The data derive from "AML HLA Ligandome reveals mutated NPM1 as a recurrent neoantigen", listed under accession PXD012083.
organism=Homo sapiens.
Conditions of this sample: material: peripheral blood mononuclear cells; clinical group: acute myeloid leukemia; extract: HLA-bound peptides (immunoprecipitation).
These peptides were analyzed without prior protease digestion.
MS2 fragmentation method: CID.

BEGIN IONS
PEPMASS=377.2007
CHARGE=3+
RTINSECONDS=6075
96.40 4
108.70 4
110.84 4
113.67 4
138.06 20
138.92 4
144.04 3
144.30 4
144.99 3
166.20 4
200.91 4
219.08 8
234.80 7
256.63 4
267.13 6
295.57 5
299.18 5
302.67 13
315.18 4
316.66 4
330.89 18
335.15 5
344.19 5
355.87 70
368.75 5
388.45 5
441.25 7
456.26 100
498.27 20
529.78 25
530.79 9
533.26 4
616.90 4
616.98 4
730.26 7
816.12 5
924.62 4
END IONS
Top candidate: AM(ox)WKVGFFK
Est. probability: 0.99
Elemental formula: C56H80N12O11S; Monoisotopic mass: 1128.5790 Da; Cleavages seen: 5 of 8; Protein's organism: Homo sapiens
Fragment assignments: 219.08 b2, 267.13 b4++, 299.18 y5++, 315.18 internal WK, 316.66 b5++, 355.87 parent-CH4SO+++, 441.25 y3, 456.26 y7++, 498.27 y4, 529.78 y8++, 533.26 b4